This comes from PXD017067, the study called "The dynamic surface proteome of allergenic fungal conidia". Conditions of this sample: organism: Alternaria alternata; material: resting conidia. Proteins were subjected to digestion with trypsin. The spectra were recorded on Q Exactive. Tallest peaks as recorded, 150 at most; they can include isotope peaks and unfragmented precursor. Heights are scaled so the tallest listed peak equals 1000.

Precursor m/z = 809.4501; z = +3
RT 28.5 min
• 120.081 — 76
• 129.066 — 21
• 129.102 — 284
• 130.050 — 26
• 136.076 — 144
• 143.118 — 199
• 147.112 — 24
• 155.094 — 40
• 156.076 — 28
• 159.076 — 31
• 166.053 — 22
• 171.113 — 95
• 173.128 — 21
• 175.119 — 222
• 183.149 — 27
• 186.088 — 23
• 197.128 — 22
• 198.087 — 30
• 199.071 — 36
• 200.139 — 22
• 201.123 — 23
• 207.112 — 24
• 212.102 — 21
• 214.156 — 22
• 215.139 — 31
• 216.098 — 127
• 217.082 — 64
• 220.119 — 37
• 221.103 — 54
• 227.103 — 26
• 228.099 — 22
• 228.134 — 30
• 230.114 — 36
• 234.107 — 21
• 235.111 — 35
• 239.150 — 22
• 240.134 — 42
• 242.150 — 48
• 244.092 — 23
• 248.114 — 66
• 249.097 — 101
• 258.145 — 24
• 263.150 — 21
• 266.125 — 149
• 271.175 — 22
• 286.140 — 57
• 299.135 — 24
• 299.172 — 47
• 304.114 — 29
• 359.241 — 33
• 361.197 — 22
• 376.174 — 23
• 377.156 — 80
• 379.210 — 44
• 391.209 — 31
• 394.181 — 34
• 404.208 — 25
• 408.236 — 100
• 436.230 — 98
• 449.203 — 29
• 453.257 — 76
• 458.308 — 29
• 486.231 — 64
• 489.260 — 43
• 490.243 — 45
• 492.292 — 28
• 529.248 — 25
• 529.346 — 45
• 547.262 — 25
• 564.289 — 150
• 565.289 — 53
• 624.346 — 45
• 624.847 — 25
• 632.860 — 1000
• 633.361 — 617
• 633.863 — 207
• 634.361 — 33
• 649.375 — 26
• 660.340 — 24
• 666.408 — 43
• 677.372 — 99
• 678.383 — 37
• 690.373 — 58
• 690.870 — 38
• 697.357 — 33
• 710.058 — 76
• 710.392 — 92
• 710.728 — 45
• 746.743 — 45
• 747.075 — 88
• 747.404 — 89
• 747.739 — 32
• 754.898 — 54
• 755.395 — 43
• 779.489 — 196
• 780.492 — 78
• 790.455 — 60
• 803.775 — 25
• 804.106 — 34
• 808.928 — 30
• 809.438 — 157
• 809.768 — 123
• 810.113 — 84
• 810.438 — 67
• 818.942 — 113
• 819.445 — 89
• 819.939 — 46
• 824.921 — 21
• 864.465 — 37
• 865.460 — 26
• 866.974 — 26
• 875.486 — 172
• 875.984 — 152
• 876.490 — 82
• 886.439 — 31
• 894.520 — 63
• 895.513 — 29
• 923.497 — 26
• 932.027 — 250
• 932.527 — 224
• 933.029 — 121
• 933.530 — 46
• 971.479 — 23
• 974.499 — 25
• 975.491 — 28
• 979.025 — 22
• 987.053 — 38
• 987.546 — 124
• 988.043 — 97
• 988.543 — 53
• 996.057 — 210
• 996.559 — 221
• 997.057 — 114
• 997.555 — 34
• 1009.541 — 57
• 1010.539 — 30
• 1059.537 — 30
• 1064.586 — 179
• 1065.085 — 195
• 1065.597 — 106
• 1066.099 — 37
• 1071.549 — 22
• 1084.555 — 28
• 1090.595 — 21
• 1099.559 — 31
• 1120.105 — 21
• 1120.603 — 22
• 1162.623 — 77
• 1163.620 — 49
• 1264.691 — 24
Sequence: GIQHQIIKEDVRDDLHAVALR, probability 99%
Mods: none | Elemental formula: C105H176N34O32 | Precursor mass error: +3.9 ppm | Matched intensity: 68% | Backbone bonds with an ion: 17 of 20 | Observed mass: 2425.328 Da
Ion assignments: 143.118 (a2) | 171.113 (b2) | 175.119 (y1) | 214.156 (int. IQ-CO) | 240.134 (int. KE-H2O) | 242.150 (int. IQ) | 258.145 (int. KE) | 266.125 (int. QH) | 271.175 (a3) | 299.172 (b3) | 359.241 (y3) | 379.210 (int. IQH) | 394.181 (int. QHQ) | 408.236 (a4) | 436.230 (b4) | 458.308 (y4) | 486.231 (int. DVRD) | 492.292 (int. HQII) | 529.346 (y5) | 547.262 (b5-NH3) | 564.289 (b5) | 565.289 (b5 isotope) | 624.346 (y11-NH3++) | 624.847 (y11-NH3++ isotope) | 632.860 (y11++) | 633.361 (y11++ isotope) | 633.863 (y11++ 2nd isotope) | 634.361 (y11++ 3rd isotope) | 649.375 (y6-NH3) | 666.408 (y6) | 677.372 (b6) | 690.373 (y12++) | 690.870 (y12++ isotope) | 710.058 (y18+++) | 710.392 (y18+++ isotope) | 710.728 (y18+++ 2nd isotope) | 754.898 (y13++) | 755.395 (y13++ isotope) | 779.489 (y7) | 780.492 (y7 isotope) | 790.455 (b7) | 803.775 (precursor-NH3+++) | 804.106 (precursor-NH3+++ isotope) | 818.942 (y14++) | 819.445 (y14++ isotope) | 866.974 (y15-NH3++) | 875.486 (y15++) | 875.984 (y15++ isotope) | 876.490 (y15++ 2nd isotope) | 894.520 (y8) | 932.027 (y16++) | 932.527 (y16++ isotope) | 933.029 (y16++ 2nd isotope) | 933.530 (y16++ 3rd isotope) | 987.053 (y17-H2O++) | 987.546 (y17-NH3++) | 988.043 (y17-NH3++ isotope) | 988.543 (y17-NH3++ 2nd isotope) | 996.057 (y17++) | 996.559 (y17++ isotope) | 997.057 (y17++ 2nd isotope) | 997.555 (y17++ 3rd isotope) | 1009.541 (y9) | 1010.539 (y9 isotope) | 1064.586 (y18++) | 1065.085 (y18++ isotope) | 1065.597 (y18++ 2nd isotope) | 1066.099 (y18++ 3rd isotope) | 1120.105 (y19-NH3++) | 1120.603 (y19-NH3++ isotope) | 1162.623 (b10) | 1163.620 (b10 isotope)